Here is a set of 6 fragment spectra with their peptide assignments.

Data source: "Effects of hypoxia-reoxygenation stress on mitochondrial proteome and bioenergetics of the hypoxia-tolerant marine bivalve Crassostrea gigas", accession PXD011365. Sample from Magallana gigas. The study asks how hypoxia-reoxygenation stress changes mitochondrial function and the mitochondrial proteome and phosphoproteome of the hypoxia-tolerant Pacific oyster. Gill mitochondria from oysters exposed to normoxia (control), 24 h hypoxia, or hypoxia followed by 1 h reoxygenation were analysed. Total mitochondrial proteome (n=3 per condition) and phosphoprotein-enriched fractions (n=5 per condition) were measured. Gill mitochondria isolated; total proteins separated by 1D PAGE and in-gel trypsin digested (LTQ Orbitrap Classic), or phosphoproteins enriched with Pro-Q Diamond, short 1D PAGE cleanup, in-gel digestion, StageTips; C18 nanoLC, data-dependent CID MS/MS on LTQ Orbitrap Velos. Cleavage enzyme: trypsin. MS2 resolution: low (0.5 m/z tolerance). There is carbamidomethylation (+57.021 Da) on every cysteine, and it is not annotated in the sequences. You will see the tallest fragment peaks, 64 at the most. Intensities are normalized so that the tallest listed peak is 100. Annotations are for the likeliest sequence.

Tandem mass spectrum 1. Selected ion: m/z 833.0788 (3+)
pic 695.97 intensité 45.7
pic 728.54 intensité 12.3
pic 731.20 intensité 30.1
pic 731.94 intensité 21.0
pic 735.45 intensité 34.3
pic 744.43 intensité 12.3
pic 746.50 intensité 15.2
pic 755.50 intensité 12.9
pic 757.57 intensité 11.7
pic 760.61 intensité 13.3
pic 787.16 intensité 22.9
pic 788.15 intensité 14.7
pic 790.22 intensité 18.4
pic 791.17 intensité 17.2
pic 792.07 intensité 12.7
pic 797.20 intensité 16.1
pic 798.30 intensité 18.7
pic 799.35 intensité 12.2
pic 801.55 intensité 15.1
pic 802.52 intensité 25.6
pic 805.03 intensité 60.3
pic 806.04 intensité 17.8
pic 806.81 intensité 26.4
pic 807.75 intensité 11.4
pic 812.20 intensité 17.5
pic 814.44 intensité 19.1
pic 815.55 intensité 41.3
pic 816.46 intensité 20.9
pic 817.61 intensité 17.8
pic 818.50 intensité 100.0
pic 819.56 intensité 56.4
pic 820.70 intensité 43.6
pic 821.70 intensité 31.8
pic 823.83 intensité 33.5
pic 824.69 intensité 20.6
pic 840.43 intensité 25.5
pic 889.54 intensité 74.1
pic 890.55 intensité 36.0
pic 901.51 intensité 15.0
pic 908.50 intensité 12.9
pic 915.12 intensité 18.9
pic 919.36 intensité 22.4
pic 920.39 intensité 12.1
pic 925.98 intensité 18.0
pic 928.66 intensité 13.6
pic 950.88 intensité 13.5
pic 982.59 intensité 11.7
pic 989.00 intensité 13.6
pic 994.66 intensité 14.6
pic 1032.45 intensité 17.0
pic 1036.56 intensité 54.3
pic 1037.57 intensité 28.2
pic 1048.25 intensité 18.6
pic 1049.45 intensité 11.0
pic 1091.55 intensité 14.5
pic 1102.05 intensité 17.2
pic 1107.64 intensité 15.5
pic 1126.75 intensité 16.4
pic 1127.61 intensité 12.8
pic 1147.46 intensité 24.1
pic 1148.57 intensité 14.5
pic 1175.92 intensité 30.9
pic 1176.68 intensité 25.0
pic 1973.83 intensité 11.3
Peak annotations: [(818.50, "y_7"), (889.54, "y_8 +A"), (1036.56, "y_9 +F"), (1107.64, "y_10 +A"), (790.22, "y_14 2+"), (919.36, "b_8"), (1147.46, "b_10 +EV"), (695.97, "b_12 2+ +NE"), (731.20, "b_13 2+ +A"), (805.03, "b_14 2+ +F"), (840.43, "b_15 2+ +A"), (1126.75, "b_20 2+"), (1175.92, "b_21 2+ +V"), (801.55, "y_7-NH3"), (819.56, "y_7 isotope"), (890.55, "y_8 isotope"), (920.39, "b_8 isotope"), (1037.57, "y_9 isotope"), (1148.57, "b_10 isotope")]
Putative peptide: SIEDM[+15.9949]DIVEVNEAFAPQYLAVK, probable
Formula: C111H173N25O38S
Error: +2.1 ppm

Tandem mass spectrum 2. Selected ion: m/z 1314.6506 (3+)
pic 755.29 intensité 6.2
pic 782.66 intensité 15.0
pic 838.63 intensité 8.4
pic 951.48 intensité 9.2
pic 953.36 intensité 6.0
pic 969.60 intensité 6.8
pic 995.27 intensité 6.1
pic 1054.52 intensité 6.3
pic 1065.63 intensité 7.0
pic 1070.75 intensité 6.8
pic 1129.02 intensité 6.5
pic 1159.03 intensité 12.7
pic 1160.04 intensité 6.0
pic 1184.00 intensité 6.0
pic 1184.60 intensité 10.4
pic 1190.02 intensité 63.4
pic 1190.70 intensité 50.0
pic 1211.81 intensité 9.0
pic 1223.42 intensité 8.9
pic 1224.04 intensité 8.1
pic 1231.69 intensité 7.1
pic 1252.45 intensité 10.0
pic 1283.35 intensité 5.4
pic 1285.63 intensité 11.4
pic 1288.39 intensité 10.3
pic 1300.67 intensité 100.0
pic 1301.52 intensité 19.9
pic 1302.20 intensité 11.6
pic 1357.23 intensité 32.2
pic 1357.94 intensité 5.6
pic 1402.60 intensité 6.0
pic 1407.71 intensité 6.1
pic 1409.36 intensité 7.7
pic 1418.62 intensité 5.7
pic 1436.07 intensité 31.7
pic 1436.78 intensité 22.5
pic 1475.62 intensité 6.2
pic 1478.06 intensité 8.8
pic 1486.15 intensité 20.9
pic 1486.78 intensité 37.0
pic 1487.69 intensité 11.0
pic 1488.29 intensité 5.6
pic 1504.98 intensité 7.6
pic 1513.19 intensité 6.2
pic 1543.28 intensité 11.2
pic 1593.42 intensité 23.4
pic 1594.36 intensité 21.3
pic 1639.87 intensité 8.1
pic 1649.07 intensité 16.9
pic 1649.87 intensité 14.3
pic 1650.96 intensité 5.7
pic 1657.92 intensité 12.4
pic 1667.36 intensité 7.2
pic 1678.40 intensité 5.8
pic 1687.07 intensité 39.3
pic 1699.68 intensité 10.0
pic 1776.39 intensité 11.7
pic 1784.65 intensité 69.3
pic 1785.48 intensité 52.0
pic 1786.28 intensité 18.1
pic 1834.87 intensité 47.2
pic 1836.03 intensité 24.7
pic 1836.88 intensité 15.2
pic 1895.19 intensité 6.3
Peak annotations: [(782.66, "y_7"), (1402.60, "y_13"), (1252.45, "y_23 2+"), (1357.94, "y_25 2+ +LP"), (1436.78, "y_27 2+ +GT"), (1687.07, "y_32 2+"), (1190.70, "y_34 3+ +PV"), (1834.87, "y_35 2+ +V"), (755.29, "b_7"), (969.60, "b_9 +TI"), (1070.75, "b_10 +T"), (1657.92, "b_32 2+"), (1678.40, "y_32-H2O 2+"), (1776.39, "y_34-H2O 2+"), (951.48, "b_9-H2O")]
Putative peptide: LCVPVGETITGTLPRSGM[+15.9949]GYM[+15.9949]STVGYTGIEPGIKDPR, probable
Formula: C170H277N45O56S3
Error: -1.9 ppm

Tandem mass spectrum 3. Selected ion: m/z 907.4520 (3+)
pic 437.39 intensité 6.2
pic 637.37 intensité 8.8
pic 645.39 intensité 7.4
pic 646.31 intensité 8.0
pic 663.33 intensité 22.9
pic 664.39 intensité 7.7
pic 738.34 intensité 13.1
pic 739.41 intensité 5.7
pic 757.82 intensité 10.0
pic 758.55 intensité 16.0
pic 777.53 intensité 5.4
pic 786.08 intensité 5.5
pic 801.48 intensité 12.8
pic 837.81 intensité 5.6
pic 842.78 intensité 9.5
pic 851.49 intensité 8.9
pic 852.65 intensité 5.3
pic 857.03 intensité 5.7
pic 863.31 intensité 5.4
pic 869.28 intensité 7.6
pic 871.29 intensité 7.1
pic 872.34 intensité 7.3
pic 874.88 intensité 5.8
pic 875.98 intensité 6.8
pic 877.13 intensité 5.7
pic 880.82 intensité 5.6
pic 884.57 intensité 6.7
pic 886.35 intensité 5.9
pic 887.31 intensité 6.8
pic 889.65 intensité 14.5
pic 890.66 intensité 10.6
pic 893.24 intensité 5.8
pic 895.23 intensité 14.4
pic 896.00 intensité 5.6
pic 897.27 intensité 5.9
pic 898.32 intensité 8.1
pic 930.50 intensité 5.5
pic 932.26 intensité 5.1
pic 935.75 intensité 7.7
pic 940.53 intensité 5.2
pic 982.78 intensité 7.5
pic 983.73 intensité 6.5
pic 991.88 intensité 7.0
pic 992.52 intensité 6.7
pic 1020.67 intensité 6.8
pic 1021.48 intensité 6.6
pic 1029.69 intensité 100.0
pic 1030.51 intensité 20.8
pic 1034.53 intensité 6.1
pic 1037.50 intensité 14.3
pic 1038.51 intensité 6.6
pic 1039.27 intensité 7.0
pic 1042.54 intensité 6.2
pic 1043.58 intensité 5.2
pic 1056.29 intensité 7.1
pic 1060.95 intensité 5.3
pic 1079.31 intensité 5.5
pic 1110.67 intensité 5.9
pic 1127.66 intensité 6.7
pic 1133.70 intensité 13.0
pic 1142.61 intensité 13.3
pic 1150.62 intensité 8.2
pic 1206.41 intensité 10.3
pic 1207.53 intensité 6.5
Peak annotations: [(637.37, "y_5"), (738.34, "y_6 +T"), (851.49, "y_7 +L"), (1037.50, "y_8 +W"), (1150.62, "y_9 +L"), (757.82, "y_13 2+"), (895.23, "y_15 2+ +NC"), (930.50, "y_16 2+ +A"), (1029.69, "y_18 2+ +PT"), (663.33, "b_6"), (1206.41, "b_11"), (842.78, "b_16 2+"), (1042.54, "b_19 2+ +WLT"), (1142.61, "b_21 2+ +SL"), (646.31, "b_6-NH3"), (1133.70, "b_21-H2O 2+"), (664.39, "b_6 isotope"), (739.41, "y_6 isotope"), (852.65, "y_7 isotope"), (1038.51, "y_8 isotope"), (1207.53, "b_11 isotope")]
Putative peptide: TQGYNVPTANCPGPILWLTSLFDR, confident
Formula: C123H186N32O36S
Error: -3.2 ppm

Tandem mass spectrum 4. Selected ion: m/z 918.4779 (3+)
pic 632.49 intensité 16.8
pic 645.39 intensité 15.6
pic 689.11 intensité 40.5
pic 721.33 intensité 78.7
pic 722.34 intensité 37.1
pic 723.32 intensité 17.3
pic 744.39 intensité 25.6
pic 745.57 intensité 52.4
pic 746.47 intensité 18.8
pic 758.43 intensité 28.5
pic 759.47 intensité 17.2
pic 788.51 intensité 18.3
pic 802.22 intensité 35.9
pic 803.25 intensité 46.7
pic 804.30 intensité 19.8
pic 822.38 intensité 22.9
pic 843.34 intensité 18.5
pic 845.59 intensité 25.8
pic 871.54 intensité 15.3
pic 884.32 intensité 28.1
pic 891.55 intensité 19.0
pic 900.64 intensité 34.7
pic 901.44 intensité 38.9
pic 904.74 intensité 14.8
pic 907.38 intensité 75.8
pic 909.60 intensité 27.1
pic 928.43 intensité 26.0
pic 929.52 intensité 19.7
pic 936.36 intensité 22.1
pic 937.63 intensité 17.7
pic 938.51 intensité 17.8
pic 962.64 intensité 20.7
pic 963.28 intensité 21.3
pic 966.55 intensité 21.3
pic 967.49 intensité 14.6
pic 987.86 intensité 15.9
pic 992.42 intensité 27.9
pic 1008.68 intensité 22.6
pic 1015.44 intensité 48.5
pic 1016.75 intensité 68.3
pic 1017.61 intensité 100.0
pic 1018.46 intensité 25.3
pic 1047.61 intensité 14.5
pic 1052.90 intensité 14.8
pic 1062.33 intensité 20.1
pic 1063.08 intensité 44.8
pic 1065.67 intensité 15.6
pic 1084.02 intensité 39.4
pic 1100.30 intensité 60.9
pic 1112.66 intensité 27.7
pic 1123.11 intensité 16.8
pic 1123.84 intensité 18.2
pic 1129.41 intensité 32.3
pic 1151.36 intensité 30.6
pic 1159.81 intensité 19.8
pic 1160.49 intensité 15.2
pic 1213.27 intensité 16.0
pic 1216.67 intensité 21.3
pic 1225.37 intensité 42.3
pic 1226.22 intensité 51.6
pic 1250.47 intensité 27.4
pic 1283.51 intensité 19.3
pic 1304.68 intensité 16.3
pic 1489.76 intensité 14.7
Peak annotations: [(721.33, "y_7"), (822.38, "y_8 +T"), (936.36, "y_9 +N"), (1151.36, "y_11 +SQ"), (1017.61, "y_19 2+"), (1489.76, "b_13"), (802.22, "b_14 2+ +L"), (845.59, "b_15 2+ +S"), (909.60, "b_16 2+ +Q"), (966.55, "b_17 2+ +N"), (1065.67, "b_19 2+ +TP"), (1159.81, "b_21 2+ +GM"), (1225.37, "b_22 2+ +M"), (632.49, "b_11 2+ or y_12 2+"), (689.11, "y_13 2+ or b_12 2+"), (745.57, "b_13 2+ or y_14 2+"), (722.34, "y_7 isotope")]
Putative peptide: VIYTKDEITEALLLSQNTPGMMSAK, confident
Formula: C120H201N29O40S2
Error: +3.3 ppm

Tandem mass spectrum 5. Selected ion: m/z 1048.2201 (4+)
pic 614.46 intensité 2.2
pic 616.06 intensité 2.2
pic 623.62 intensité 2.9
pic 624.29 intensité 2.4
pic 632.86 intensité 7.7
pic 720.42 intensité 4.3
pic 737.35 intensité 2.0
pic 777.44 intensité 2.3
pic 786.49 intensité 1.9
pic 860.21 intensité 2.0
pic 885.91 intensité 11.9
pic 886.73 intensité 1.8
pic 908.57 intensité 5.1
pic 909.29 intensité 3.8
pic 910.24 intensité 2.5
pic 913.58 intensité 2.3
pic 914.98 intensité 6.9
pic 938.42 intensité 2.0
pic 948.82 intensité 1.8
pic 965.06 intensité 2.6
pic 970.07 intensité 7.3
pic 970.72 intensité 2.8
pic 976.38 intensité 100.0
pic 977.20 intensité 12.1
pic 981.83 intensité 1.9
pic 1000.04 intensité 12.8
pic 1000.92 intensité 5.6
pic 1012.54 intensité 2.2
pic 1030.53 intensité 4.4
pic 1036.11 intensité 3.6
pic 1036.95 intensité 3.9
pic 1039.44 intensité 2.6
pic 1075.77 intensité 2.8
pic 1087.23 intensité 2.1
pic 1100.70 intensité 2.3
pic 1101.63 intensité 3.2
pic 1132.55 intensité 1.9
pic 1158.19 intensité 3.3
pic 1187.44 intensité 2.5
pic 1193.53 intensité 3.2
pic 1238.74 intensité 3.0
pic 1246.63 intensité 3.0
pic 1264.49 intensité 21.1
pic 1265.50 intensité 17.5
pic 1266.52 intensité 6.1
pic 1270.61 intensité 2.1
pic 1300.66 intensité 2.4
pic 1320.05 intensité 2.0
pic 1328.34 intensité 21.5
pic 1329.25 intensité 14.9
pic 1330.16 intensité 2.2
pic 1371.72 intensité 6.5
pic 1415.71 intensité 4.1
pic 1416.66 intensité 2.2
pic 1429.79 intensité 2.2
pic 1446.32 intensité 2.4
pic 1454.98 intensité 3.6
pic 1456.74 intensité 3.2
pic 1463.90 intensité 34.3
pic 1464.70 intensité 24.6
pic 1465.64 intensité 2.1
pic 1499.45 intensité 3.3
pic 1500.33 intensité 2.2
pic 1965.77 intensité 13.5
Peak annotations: [(1158.19, "y_20 2+"), (1328.34, "y_23 2+ +PNE"), (885.91, "y_23 3+"), (1463.90, "y_26 2+ +PSS"), (976.38, "y_26 3+"), (1499.45, "y_27 2+ +A"), (1000.04, "y_27 3+"), (1193.53, "b_11"), (1264.49, "b_12 +A"), (632.86, "b_12 2+"), (614.46, "y_5-H2O"), (1246.63, "b_12-H2O"), (1265.50, "b_12 isotope")]
Putative peptide: SSNQGAKEEDFAPSSPNENEFVSDSFQADDISQEDLKK, probable
Formula: C176H265N47O72
Error: -0.2 ppm

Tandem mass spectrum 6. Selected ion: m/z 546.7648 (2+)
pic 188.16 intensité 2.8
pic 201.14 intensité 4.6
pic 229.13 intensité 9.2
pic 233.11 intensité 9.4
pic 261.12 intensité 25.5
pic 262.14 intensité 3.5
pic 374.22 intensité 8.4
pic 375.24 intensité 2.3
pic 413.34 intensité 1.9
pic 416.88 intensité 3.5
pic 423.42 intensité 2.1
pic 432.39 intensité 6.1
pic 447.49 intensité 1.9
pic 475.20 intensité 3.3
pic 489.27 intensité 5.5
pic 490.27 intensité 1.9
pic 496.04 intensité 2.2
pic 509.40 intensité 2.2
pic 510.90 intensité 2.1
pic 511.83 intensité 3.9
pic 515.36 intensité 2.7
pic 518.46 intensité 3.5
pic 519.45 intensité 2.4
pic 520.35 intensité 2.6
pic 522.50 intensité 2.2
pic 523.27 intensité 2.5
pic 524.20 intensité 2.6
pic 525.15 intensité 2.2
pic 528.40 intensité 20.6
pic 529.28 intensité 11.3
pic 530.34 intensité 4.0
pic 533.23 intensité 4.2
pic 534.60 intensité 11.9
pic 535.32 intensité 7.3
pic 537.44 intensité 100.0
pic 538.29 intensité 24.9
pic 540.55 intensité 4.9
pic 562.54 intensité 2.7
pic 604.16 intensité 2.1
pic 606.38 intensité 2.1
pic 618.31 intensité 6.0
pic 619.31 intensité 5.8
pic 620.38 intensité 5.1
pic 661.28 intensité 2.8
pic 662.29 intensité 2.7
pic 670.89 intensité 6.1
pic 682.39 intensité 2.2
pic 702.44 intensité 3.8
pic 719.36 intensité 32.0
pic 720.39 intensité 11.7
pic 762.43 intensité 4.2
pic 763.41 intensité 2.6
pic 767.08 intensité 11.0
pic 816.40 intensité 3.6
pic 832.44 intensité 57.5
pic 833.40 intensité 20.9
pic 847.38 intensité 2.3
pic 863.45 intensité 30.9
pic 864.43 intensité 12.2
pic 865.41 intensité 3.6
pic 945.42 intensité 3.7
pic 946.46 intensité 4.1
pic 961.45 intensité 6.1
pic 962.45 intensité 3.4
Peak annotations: [(375.24, "y_3 +EVK"), (489.27, "y_4 +N"), (618.31, "y_5 +E"), (719.36, "y_6 +T"), (832.44, "y_7 +I"), (961.45, "y_8 +E"), (261.12, "b_2 +ME"), (374.22, "b_3 +I"), (475.20, "b_4 +T"), (847.38, "b_7 +ENE"), (946.46, "b_8 +V"), (229.13, "y_2-NH3"), (233.11, "a_2"), (537.44, "precursor-H2O 2+"), (490.27, "y_4 isotope"), (720.39, "y_6 isotope"), (833.40, "y_7 isotope"), (962.45, "y_8 isotope")]
Putative peptide: MEITENEVK, confident
Formula: C45H77N11O18S
Error: -1.7 ppm